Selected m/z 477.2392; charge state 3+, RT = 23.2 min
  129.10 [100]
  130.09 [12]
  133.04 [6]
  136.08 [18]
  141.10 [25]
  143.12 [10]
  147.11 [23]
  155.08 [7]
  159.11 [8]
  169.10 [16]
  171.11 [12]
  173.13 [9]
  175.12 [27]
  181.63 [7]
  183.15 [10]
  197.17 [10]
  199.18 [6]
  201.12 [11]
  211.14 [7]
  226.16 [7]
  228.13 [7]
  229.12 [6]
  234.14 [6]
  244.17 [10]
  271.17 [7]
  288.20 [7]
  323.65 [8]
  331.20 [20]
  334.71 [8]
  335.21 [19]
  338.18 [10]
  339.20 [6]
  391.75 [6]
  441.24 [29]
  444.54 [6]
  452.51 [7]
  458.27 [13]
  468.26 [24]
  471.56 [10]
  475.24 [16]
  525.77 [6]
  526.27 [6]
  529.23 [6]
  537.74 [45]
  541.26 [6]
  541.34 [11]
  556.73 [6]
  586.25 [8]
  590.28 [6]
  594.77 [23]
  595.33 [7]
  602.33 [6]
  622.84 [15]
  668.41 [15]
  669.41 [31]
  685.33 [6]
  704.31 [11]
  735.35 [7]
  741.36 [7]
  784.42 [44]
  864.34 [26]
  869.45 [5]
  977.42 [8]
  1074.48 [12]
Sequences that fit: {"KINPLC[Carbamidomethyl]NDHYR": 0.99}
PTMs: carbamidomethylation on C6
Molecular formula: C61H96N20O18S
Calculated mass: 1428.6932 Da
Precursor mass error: +1.8 ppm
Cleavages seen: 8 of 10
From protein: Lymphokine-activated killer T-cell-originated protein kinase (Pbk, G3HNI7)
Residues: 65-75
Order not shown by the fragments: K1-I2, N7-D8
Identified fragments: 175.12 [y1], 338.18 [y2], 475.24 [y3], 704.31 [y5], 864.34 [y6], 977.42 [y7], 1074.48 [y8], 537.74 [y8²⁺], 594.77 [y9²⁺], 529.23 [y8-NH3²⁺], 586.25 [y9-NH3²⁺], 339.20 [b3-NH3], 471.56 [prec-NH3³⁺], 133.04 [immonium C(cam)], 136.08 [immonium Y]

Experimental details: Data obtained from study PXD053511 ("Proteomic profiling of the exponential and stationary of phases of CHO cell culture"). The material is from Cricetulus griseus. Protein digestion was performed with trypsin. Fragmentation: HCD; instrument: Orbitrap Eclipse.